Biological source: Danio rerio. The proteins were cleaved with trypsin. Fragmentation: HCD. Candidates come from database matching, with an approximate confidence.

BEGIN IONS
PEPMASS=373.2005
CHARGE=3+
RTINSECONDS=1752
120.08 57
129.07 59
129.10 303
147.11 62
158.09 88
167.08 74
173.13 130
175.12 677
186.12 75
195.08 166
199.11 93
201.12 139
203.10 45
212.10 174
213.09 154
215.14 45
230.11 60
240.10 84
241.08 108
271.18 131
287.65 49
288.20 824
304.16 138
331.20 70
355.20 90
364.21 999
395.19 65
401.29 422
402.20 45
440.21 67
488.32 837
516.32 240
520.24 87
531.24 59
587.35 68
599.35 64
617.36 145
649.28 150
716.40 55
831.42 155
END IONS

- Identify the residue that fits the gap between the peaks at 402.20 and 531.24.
  Taking the difference yields 129.04, in agreement with glutamate (E), residue mass 129.04.

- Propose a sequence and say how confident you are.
  TGKDEADILR (0.99)

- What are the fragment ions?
  175.12  y1
288.20  y2
401.29  y3
516.32  y4
587.35  y5
716.40  y6
831.42  y7
402.20  b4
531.24  b5
158.09  y1-NH3
271.18  y2-NH3

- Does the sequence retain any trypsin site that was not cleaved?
  The sequence shows 1: after K3.

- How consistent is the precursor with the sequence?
  Calculated m/z: 373.1998; error: +1.9 ppm.

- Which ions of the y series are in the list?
  y1, y2, y3, y4, y5, y6 and y7.